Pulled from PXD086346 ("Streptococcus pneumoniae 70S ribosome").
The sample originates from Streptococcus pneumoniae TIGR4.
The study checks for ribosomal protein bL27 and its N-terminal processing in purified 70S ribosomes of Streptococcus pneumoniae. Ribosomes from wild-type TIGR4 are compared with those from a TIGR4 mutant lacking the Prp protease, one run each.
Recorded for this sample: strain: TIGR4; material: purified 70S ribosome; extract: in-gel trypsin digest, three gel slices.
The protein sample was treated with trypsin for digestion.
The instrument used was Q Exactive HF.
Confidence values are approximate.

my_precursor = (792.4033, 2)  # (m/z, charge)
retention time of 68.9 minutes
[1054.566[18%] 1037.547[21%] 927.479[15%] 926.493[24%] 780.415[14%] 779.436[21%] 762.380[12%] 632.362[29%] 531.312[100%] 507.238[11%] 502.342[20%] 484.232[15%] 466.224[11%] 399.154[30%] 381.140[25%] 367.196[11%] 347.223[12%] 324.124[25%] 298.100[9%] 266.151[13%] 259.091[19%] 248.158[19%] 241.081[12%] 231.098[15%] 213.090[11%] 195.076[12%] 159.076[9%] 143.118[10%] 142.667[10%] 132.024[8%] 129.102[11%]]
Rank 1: EETGIQFFTPSVTK
Assignment confidence: secure
Modified residues: none | Formula: C72H110N16O24 | Source protein: ATP-dependent zinc metalloprotease FtsH (ftsH, O69076) | Position in protein: 81-94 | Precursor neutral mass: 1582.792 Da | Order not shown by the fragments: T3-I5, P10-S11, T13-K14
Ions assigned: 531.312 y(5); 399.154 b(4)-H2O; 632.362 y(6); 926.493 y(8); 779.436 y(7); 1037.547 y(9)-NH3; 259.091 b(2); 248.158 y(2); 1054.566 y(9); 231.098 a(2); 347.223 y(3); 241.081 b(2)-H2O; 129.102 y(1)-H2O; 159.076 int(TG)